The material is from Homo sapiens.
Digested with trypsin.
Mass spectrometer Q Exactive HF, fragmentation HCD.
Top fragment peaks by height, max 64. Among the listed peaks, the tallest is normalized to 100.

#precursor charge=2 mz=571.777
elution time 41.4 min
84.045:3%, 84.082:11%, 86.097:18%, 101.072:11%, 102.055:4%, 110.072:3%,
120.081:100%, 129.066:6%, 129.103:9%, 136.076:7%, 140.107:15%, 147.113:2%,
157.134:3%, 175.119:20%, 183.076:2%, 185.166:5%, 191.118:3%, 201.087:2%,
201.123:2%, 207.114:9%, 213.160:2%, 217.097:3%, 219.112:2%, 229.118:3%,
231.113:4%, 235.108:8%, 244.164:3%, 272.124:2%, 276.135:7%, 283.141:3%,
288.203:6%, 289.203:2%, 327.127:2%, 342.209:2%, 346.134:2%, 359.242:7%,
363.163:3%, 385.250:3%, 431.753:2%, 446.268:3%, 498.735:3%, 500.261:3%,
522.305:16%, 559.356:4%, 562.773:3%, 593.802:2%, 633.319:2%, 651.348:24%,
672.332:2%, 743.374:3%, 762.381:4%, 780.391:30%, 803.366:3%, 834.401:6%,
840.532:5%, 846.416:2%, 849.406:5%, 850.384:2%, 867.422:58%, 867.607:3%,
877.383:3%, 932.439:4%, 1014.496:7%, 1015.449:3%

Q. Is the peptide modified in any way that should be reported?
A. Yes, the peptide carries propionylation on K8.

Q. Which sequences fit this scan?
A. GAFSEEYK(+56.03)R [90%]

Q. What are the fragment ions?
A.
imm(F): 120.081
y6: 867.422
y5: 780.391
y4: 651.348
y1: 175.119
y3: 522.305
a2: 101.072
internal FS-CO: 207.114
internal FS: 235.108
y7: 1014.496
b3: 276.135
y2: 359.242
imm(Y): 136.076
b2: 129.066
y6-H2O: 849.406
imm(E): 102.055
y5-H2O: 762.381
imm(E-H2O): 84.045
prec-H2O++: 562.773
internal AF-CO: 191.118
internal FS-H2O: 217.097
internal AF: 219.112

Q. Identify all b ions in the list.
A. b2 and b3.